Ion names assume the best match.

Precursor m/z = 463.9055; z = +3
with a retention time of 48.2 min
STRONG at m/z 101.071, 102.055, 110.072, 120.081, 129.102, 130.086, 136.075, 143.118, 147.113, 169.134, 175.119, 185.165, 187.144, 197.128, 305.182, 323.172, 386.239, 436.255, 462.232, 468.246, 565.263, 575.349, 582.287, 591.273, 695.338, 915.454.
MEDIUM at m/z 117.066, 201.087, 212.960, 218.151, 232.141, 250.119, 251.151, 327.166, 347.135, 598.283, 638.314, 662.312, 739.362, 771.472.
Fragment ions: {"147.11": "y_1 +K", "218.15": "y_2 +A", "305.18": "y_3 +S", "468.25": "y_4 +Y", "582.29": "y_5 +N", "323.17": "b_3 +PPQ", "436.26": "b_4 +L", "638.31": "b_6 +SD", "695.34": "b_7 +G", "129.10": "y_1-H2O", "130.09": "y_1-NH3", "565.26": "y_5-NH3", "598.28": "PQLSDG internal", "101.07": "imm. Q", "136.08": "imm. Y"}
Candidates, best first: {"PPQLSDGLNYSAK": "confident, 99%"}
Elemental formula: C61H96N16O21 | Matched intensity: 46% | Backbone bonds with an ion: 9 of 12 | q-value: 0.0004 | Neutral mass: 1388.695 Da

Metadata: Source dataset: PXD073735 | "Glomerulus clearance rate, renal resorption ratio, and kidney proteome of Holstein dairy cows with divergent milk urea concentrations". Sample organism: Bos taurus. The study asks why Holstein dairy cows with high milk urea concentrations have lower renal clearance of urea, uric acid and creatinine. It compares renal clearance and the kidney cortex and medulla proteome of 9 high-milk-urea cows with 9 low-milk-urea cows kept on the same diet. The sample: strain: German Holstein; material: kidney cortex and medulla; medium: total mixed ration, 15% crude protein. Digestion protease: trypsin. Analysis was carried out on Q Exactive HF.